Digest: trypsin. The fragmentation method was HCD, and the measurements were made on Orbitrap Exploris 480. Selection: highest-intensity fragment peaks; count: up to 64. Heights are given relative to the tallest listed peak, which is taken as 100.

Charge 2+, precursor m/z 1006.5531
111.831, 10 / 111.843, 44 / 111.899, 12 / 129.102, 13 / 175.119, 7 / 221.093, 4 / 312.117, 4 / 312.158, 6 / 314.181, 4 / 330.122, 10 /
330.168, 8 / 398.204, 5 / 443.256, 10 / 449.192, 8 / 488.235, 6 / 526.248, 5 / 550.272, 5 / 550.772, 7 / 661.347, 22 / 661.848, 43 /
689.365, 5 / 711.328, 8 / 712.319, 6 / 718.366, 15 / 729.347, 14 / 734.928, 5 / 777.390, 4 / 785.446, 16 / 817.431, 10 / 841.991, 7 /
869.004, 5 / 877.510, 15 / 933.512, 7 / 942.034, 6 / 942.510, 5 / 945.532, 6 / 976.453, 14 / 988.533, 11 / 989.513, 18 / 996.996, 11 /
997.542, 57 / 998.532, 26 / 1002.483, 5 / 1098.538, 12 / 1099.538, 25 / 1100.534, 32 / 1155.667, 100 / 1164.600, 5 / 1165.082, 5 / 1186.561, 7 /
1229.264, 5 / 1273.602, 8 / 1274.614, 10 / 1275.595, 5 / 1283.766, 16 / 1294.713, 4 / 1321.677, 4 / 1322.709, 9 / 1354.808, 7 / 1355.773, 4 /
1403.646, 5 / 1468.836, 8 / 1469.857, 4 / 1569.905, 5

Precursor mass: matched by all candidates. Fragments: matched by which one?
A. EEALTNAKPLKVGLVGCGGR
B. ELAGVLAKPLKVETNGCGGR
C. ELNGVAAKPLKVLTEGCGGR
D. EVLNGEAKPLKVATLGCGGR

A, that is, EEALTNAKPLKVGLVGCGGR.

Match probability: 0.99
Fragment assignments:
175.119  y1
312.117  b3-H2O
314.181  int NAK
449.192  y5
526.248  b5-H2O
661.347  y7
711.328  b7-H2O
712.319  b7-NH3
718.366  y8
729.347  b7
734.928  y15^2+
785.446  y16^2+
817.431  y9
841.991  y17^2+
869.004  y18-NH3^2+
877.510  y18^2+
933.512  y19-NH3^2+
942.034  y19^2+
945.532  y10
997.542  precursor-H2O^2+
1155.667  y12
1283.766  y13
1354.808  y14
1468.836  y15
1569.905  y16